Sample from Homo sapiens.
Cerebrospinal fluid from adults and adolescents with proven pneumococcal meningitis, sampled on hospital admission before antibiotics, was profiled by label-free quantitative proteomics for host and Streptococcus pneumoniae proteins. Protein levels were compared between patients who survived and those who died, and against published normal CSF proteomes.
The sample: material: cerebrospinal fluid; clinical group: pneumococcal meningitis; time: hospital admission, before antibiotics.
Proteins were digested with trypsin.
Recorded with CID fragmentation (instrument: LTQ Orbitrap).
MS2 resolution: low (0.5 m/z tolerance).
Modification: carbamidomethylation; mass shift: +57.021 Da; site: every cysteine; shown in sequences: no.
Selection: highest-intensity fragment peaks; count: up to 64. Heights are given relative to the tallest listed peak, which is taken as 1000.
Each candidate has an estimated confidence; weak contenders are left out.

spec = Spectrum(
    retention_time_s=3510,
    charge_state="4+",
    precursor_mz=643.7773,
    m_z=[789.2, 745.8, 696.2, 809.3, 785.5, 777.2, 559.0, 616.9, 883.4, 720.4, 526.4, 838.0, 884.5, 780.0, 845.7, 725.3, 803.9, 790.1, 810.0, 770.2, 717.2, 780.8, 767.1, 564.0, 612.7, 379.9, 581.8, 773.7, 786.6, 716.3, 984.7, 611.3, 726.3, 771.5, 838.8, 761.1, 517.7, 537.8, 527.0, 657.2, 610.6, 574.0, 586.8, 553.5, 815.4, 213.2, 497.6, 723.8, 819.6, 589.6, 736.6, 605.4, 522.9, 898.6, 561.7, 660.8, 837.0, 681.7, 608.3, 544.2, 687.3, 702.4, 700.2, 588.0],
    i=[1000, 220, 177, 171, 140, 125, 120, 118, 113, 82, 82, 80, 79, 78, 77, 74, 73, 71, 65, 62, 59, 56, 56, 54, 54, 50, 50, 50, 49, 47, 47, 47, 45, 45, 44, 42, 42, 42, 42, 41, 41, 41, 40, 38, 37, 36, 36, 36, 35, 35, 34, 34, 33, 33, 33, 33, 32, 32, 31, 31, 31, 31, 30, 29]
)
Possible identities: unknown
Precursor neutral mass: 2571.080 Da